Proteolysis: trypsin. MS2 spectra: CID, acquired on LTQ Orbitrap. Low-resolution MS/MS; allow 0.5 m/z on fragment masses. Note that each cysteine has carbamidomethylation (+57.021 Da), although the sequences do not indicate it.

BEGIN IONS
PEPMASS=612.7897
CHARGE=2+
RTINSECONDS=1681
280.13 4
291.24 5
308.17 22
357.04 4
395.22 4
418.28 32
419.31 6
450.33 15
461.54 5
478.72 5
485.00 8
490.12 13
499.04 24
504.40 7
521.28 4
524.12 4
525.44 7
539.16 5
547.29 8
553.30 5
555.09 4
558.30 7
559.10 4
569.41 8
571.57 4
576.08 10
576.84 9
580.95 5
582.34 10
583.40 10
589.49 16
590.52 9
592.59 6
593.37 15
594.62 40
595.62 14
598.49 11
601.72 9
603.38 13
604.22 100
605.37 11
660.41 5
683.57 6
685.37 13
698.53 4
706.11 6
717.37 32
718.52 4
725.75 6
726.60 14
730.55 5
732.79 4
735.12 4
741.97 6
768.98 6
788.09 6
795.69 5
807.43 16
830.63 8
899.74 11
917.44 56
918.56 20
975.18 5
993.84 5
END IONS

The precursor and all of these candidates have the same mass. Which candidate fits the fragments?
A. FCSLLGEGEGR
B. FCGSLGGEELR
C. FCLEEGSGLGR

A.

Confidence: confident
Fragment matches: 917.44 [y9] | 717.37 [y7] | 418.28 [y4] | 308.17 [b2] | 918.56 [y9 M+1] | 807.43 [b7] | 450.33 [y9-H2O^2] | 593.37 [a5] | 603.38 [b5-H2O] | 490.12 [b4-H2O] | 547.29 [y5] | 419.31 [y4 M+1] | 660.41 [b6-H2O] | 395.22 [b3] | 280.13 [a2] | 718.52 [y7 M+1]